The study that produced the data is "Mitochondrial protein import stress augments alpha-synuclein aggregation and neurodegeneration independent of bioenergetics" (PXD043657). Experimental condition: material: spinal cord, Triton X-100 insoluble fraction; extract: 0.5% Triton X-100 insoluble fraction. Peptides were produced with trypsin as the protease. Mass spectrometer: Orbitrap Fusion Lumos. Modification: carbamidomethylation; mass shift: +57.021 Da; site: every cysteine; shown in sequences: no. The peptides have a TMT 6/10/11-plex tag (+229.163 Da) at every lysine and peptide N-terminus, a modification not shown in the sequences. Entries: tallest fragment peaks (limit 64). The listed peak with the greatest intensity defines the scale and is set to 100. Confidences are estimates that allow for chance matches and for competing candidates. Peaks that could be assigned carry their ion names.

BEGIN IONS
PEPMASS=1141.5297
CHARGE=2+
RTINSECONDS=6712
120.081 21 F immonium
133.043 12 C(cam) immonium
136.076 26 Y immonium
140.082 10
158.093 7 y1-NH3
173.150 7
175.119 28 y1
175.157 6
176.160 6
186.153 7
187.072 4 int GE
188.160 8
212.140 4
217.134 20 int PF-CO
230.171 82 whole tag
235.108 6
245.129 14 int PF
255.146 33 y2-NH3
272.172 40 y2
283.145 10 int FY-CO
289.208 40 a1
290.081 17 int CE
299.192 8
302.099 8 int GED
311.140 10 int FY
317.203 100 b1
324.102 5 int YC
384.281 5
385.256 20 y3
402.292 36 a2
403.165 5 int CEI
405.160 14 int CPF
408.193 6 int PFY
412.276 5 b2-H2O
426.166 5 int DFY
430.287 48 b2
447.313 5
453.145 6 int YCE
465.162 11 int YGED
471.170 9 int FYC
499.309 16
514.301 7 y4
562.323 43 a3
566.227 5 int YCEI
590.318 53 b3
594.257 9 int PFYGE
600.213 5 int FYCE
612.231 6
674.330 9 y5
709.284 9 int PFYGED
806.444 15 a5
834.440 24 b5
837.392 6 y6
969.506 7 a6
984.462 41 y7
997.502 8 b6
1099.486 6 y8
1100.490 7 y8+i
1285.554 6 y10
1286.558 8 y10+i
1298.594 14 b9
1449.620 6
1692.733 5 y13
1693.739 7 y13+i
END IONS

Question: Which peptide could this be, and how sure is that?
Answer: {"SLCPFYGEDFYCEIPR": 0.99}